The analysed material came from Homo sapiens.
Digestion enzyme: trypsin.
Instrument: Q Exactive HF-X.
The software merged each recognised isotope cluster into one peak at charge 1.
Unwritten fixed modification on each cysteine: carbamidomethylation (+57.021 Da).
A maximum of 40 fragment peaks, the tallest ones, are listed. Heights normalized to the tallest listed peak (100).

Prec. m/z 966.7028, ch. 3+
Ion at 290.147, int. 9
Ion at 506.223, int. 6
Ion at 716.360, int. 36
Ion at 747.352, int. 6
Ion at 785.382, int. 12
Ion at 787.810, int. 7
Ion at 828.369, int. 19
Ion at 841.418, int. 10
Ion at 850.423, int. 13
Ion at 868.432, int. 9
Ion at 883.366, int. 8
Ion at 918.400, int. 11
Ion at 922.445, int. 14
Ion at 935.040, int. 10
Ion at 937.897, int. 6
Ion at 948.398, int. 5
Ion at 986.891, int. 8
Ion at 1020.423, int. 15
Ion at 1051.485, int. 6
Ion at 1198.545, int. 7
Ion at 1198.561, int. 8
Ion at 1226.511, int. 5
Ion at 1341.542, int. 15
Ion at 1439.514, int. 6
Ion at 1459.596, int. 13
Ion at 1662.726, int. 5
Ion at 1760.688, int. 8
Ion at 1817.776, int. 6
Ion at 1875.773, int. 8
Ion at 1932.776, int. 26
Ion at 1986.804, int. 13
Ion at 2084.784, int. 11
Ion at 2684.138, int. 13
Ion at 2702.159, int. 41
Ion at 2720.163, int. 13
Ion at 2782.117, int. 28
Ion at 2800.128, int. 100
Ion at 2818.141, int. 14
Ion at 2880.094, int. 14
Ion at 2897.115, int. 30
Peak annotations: 290.147 -> y(2), 506.223 -> y(4), 716.360 -> y(6), 785.382 -> y(7)-H3PO4, 787.810 -> y(12)++, 828.369 -> b(8)-H3PO4, 883.366 -> y(7), 922.445 -> y(8)-H3PO4, 937.897 -> y(16)-H3PO4++, 986.891 -> y(16)++, 1020.423 -> y(8), 1051.485 -> y(9)-H3PO4, 1198.545 -> y(10)-H3PO4, 1226.511 -> b(12)-H3PO4, 1341.542 -> b(13)-H3PO4, 1439.514 -> b(13), 1459.596 -> y(11), 1662.726 -> y(14)-H3PO4, 1760.688 -> y(14), 2084.784 -> b(18)-H3PO4
Leading candidate: KGLNGCES(+79.97)PDADDYFEHS(+79.97)PLSEDR (0.90)
Chemical formula: C114H170N32O51P2S
Calculated monoisotopic mass: 2897.0889 Da
Mass error: -0.8 ppm
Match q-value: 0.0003
Protein: Isoform MEFA of Myocyte-specific enhancer factor 2A (MEF2A, Q02078-2)
Neutral mass: 2897.087 Da
Order not fixed by the main ion series: K1-S8, P9-D10, A11-D12, Y14-E16, P19-L20, S21-E22, D23-R24